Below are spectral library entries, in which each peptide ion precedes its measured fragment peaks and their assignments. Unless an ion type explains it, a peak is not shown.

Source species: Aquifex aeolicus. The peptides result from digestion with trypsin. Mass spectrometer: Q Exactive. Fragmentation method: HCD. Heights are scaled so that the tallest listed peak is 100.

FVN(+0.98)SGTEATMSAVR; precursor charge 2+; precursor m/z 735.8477
{175.070, 2} = int. N(+0.98)S-CO
{175.118, 9} = y1+
{203.066, 3} = int. N(+0.98)S
{219.149, 82} = a2+
{247.144, 19} = b2+
{274.186, 3} = y2+
{302.133, 3} = int. VN(+0.98)S
{345.223, 2} = y3+
{362.174, 2} = b3+
{432.256, 8} = y4+
{449.199, 3} = b4+
{502.742, 2} = y10-H2O++
{563.293, 13} = y5+
{589.255, 2} = b6-H2O+
{603.776, 7} = y12-H2O++
{604.268, 3} = y12-NH3++
{612.778, 4} = y12++
{653.308, 5} = y13-H2O++
{662.314, 7} = y13++
{664.345, 22} = y6+
{717.376, 3} = y7-H2O+
{726.835, 3} = precursor-H2O++
{846.410, 3} = y8-H2O+
{864.426, 25} = y8+
{947.454, 3} = y9-H2O+
{965.472, 14} = y9+
{1022.491, 40} = y10+
{1109.523, 17} = y11+
{1206.530, 11} = y12-H2O+
{1224.552, 100} = y12+
Confidence: 99%